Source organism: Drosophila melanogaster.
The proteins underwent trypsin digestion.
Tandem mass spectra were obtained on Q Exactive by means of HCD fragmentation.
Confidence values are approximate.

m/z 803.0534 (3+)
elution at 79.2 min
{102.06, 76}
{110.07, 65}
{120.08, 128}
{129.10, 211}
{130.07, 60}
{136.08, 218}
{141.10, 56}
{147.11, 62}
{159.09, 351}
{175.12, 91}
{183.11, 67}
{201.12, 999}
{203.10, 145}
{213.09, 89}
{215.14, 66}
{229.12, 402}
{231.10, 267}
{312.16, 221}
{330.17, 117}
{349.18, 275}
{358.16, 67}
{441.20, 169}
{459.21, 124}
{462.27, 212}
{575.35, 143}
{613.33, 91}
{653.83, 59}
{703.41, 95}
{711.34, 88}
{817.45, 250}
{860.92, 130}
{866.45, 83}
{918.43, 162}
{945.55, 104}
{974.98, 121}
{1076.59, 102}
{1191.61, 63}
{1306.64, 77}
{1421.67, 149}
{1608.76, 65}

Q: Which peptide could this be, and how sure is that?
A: DLTELDLWDDDMKNQIISSR, 0.99

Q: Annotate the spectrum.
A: 201.12 = a2 | 229.12 = b2 | 159.09 = imm. W | 349.18 = y3 | 231.10 = internal TE | 817.45 = y7 | 312.16 = b3-H2O | 462.27 = y4 | 441.20 = b4-H2O | 918.43 = y15^2 | 1421.67 = y12 | 203.10 = internal TE-CO | 575.35 = y5 | 860.92 = y14^2 | 459.21 = b4 | 974.98 = y16^2 | 330.17 = b3 | 945.55 = y8 | 1076.59 = y9 | 703.41 = y6 | 175.12 = y1 | 213.09 = internal TE-H2O | 711.34 = y12^2 | 1306.64 = y11 | 102.06 = imm. E | 358.16 = internal ELD | 215.14 = internal LT | 1191.61 = y10 | 653.83 = y11^2

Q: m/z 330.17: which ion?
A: m/z 330.17 is b3: the first 3 residues (DLT), charge 1+.

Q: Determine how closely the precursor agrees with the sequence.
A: Theoretical m/z 803.0530; mass error +0.4 ppm.